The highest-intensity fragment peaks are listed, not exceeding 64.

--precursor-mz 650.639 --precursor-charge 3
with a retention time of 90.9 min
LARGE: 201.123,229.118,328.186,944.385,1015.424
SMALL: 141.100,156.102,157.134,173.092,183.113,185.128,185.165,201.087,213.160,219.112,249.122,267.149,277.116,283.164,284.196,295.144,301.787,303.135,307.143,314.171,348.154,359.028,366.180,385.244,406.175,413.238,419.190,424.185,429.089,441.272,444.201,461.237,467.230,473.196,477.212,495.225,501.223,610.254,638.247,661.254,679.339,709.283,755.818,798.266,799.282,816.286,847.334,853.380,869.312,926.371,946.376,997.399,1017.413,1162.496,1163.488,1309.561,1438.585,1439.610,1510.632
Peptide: DIVLAEFFAPWC(cam)GHC(cam)K
Reliability: secure, 99%
PTMs: carbamidomethylation on C12 and carbamidomethylation on C15
Molecular formula: C90H128N22O23S2
Calculated monoisotopic mass: 1948.8964 Da
Bond coverage: 12 of 15
Source protein: Protein disulfide-isomerase (SMACR_00384, A0A8S8ZR77)
Residues: 39-54
Observed mass: 1948.895 Da
Cleavage: one end was not made by the enzyme
Stretches of unproven order: D1-I2, A5-E6, C15-K16
Fragment matches:
m/z 307.143: y2
m/z 444.201: y3
m/z 501.223: y4
m/z 661.254: y5
m/z 847.334: y6
m/z 944.385: y7
m/z 1015.424: y8
m/z 1162.496: y9
m/z 1309.561: y10
m/z 229.118: b2
m/z 328.186: b3
m/z 441.272: b4
m/z 201.123: a2
m/z 157.134: internal-LA-CO
m/z 173.092: internal-AE-CO
m/z 185.128: internal-LA
m/z 185.165: internal-IV-CO
m/z 201.087: internal-AE
m/z 213.160: internal-IV
m/z 219.112: internal-FA
m/z 249.122: internal-EF-CO
m/z 267.149: internal-FF-CO
m/z 277.116: internal-EF
m/z 284.196: internal-VLA
m/z 295.144: internal-FF
m/z 314.171: internal-LAE
m/z 348.154: internal-AEF
m/z 366.180: internal-FFA
m/z 406.175: internal-EFF-H2O
m/z 413.238: internal-VLAE
m/z 424.185: internal-EFF
m/z 461.237: internal-LAEF
m/z 495.225: internal-AEFF
m/z 638.247: internal-PWC(cam)GH

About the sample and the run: Sample organism: Sordaria macrospora. Recorded for this sample: strain: R19027 (wild type); genotype: wild type; genome: PRJNA391581; material: mycelium; time: 7 days; medium: BMM liquid medium; method: trypsin digestion, pH 8. The peptides result from digestion with trypsin.